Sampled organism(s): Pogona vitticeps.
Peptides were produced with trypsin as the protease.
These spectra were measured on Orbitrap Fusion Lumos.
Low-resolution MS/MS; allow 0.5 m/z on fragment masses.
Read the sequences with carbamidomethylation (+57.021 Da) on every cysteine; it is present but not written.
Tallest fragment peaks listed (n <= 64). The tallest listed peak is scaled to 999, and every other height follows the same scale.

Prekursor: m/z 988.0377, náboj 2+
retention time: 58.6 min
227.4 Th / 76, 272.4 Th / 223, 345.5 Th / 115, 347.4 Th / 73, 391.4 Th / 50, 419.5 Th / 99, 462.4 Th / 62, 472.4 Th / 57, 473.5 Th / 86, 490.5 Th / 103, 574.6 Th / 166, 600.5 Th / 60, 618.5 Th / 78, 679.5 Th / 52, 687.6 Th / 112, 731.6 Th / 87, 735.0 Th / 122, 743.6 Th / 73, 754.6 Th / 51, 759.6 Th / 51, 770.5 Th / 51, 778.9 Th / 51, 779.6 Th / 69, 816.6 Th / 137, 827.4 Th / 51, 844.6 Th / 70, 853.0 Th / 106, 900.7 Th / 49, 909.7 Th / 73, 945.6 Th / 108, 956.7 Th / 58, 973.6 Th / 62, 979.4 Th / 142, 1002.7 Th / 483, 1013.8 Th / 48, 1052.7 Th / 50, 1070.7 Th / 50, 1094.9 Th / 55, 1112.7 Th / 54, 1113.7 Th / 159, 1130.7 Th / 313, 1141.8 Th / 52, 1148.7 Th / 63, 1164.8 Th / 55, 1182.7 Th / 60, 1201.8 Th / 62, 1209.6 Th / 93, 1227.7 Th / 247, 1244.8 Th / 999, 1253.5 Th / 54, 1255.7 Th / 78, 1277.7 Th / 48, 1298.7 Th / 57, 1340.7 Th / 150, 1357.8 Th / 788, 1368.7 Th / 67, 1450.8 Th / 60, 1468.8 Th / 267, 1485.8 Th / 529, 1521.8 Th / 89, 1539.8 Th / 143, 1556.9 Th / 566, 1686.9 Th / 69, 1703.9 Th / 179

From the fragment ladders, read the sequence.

The precursor, m/z 988.0377 with charge state 2+, has neutral mass 1974.061 Da.

y fragments, read from the C-terminus, starting with one water and one proton (19.018):
y? 345.5: +326.5 = possibly Y + Y
y? 473.5: +128.0 = K/Q
y? 574.6: +101.1 = T
y? 687.6: +113.0 = L/I
y? 816.6: +129.0 = E
y? 945.6: +129.0 = E
y? 1002.7: +57.1 = G
y? 1130.7: +128.0 = K/Q
y? 1244.8: +114.1 = N
y? 1357.8: +113.0 = L/I
y? 1485.8: +128.0 = K/Q
y? 1556.9: +71.1 = A
y? 1703.9: +147.0 = F
Delta mass, final y ion to intact peptide (MH+): 271.2 = a mass that would fit D + R

b series from the N-terminal end, starting value H+ (1.007):
b? 272.4: +271.4 = a mass that would fit D + R
b? 419.5: +147.1 = F
b? 490.5: +71.0 = A
b? 618.5: +128.0 = K/Q
b? 731.6: +113.1 = L/I
b? 973.6: +242.0 = a mass that would fit E + L/I, or K/Q + N

These steps get as far as <271.4>FA(K/Q)LN(K/Q)GEELT(K/Q)<326.5>, leaving the gaps open. Any L could be I.

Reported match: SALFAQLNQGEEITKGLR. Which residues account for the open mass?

SAL weighs 271.153, for the gap of 271.4.
GLR weighs 326.207, for the gap of 326.5.
Peptide mass: 1974.053 Da (calculated).

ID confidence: near certain, 99%
Fragment matches:
m/z 345.5: y3 +GLR
m/z 473.5: y4 +K
m/z 574.6: y5 +T
m/z 687.6: y6 +I
m/z 816.6: y7 +E
m/z 945.6: y8 +E
m/z 1002.7: y9 +G
m/z 1130.7: y10 +Q
m/z 1244.8: y11 +N
m/z 1357.8: y12 +L
m/z 679.5: y12²⁺
m/z 1485.8: y13 +Q
m/z 743.6: y13²⁺
m/z 1556.9: y14 +A
m/z 778.9: y14²⁺
m/z 1703.9: y15 +F
m/z 272.4: b3 +SAL
m/z 419.5: b4 +F
m/z 490.5: b5 +A
m/z 618.5: b6 +Q
m/z 731.6: b7 +L
m/z 973.6: b9 +NQ
m/z 1112.7: y10-H2O
m/z 1113.7: y10-NH3
m/z 1227.7: y11-NH3
m/z 1340.7: y12-NH3
m/z 1468.8: y13-NH3
m/z 1539.8: y14-NH3
m/z 1686.9: y15-NH3
m/z 472.4: b5-H2O
m/z 600.5: b6-H2O
m/z 827.4: b8-H2O
m/z 956.7: b9-NH3
m/z 1013.8: b10-NH3
m/z 1141.8: b11-H2O
m/z 391.4: a4
m/z 462.4: a5
m/z 979.4: precursor-H2O²⁺